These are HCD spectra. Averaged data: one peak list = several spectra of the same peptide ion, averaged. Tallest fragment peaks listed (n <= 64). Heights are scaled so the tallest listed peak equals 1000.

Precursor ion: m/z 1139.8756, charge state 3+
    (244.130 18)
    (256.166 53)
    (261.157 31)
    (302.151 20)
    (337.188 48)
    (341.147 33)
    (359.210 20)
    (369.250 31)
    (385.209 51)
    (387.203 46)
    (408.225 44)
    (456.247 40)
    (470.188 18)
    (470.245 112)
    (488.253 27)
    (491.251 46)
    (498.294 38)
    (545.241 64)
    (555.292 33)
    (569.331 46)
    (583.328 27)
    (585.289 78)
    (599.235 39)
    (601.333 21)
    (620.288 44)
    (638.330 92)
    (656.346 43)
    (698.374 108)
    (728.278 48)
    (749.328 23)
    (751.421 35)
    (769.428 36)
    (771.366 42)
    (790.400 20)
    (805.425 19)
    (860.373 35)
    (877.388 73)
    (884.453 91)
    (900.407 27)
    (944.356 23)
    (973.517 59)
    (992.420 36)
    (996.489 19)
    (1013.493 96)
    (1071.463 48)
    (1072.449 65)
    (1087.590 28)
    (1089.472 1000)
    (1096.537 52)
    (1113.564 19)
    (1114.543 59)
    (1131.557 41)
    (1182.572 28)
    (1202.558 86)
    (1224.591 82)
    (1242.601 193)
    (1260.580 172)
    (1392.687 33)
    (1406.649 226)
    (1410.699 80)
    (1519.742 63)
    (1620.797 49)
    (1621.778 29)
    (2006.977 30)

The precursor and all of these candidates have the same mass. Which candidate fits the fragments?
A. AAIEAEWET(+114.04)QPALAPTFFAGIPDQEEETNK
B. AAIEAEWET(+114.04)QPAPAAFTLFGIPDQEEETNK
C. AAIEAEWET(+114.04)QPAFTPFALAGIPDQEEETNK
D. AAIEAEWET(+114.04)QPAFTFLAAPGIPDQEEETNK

B, i.e. AAIEAEWET(+114.04)QPAPAAFTLFGIPDQEEETNK.

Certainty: firm
Assigned peaks:
261.157: y2
491.251: y4
620.288: y5
749.328: y6
877.388: y7
992.420: y8
1089.472: y9
545.241: y9^2
1202.558: y10
1406.649: y12
1519.742: y13
1620.797: y14
2006.977: y18
256.166: b3
385.209: b4
456.247: b5
585.289: b6
771.366: b7
900.407: b8
244.130: y2-NH3
860.373: y7-NH3
1071.463: y9-H2O
1072.449: y9-NH3
337.188: PAPA internal
341.147: PDQ internal
387.203: PAAF internal
408.225: PAPAA internal
470.188: PDQE internal
488.253: PAAFT internal
555.292: PAPAAF internal
599.235: PDQEE internal
601.333: PAAFTL internal
728.278: PDQEEE internal
1621.778: y14 M+1